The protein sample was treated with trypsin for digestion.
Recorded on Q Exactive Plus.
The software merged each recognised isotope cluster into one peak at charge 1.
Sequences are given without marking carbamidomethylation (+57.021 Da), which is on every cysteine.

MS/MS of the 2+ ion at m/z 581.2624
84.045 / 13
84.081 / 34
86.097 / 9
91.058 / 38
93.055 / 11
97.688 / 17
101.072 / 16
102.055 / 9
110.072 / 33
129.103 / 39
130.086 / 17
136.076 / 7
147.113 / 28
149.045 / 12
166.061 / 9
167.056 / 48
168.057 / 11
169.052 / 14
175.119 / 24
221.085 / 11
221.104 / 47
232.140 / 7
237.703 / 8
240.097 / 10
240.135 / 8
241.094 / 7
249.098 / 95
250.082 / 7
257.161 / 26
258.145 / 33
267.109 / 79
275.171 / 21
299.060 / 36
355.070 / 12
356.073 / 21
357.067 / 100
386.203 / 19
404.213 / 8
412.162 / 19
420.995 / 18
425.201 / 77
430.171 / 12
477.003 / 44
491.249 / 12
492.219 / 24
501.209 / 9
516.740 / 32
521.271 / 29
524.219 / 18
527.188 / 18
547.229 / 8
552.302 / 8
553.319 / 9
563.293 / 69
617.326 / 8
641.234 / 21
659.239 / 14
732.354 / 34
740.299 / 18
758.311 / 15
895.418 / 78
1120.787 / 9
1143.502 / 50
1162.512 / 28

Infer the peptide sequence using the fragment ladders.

The precursor sits at m/z 581.2624 with charge 2+, so the neutral mass is 1160.510 Da.

y series, C-terminal residue first, counted from water plus a proton (19.018):
y1 147.113: +128.095 = K
y2 275.171: +128.058 = Q
y3 404.213: +129.042 = E
y5 617.326: +213.113 = perhaps G + R, or N + V (order unknown)
y6 732.354: +115.028 = D
y7 895.418: +163.064 = Y
End of the y ladder to MH+: 266.10 = perhaps E + H (order unknown)

For the b series, read from the N-terminus and start from a proton (1.007):
b2 267.109: +266.102 = perhaps E + H (order unknown)
b3 430.171: +163.062 = Y
b5 659.239: +229.068 = perhaps D + N (order unknown)
b6 758.311: +99.072 = V
The gap from the last b ion to the whole peptide (MH+, less water) is 385.20, which corresponds to a stretch of undetermined residues

From b 659.239, y 617.326 and the neutral mass: 114.04 = N

Putting the steps together: [gap 266.102]YDNVEQK. This is not a full sequence.

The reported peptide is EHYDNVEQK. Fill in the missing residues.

EH weighs 266.102, for the gap of 266.102.
Total: 1160.510 Da calculated, 1160.510 Da from the precursor.

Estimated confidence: 99%
Fragment annotation: 147.11 is y1, 275.17 is y2, 404.21 is y3, 617.33 is y5, 732.35 is y6, 895.42 is y7, 516.74 is y8++, 267.11 is b2, 430.17 is b3, 659.24 is b5, 758.31 is b6, 129.10 is y1-H2O, 130.09 is y1-NH3, 257.16 is y2-H2O, 258.15 is y2-NH3, 386.20 is y3-H2O, 249.10 is b2-H2O, 412.16 is b3-H2O, 527.19 is b4-H2O, 641.23 is b5-H2O, 740.30 is b6-H2O, 102.06 is a1, 84.05 is imm(E-H2O), 84.08 is imm(K-NH3), 101.07 is imm(Q), 110.07 is imm(H), 136.08 is imm(Y)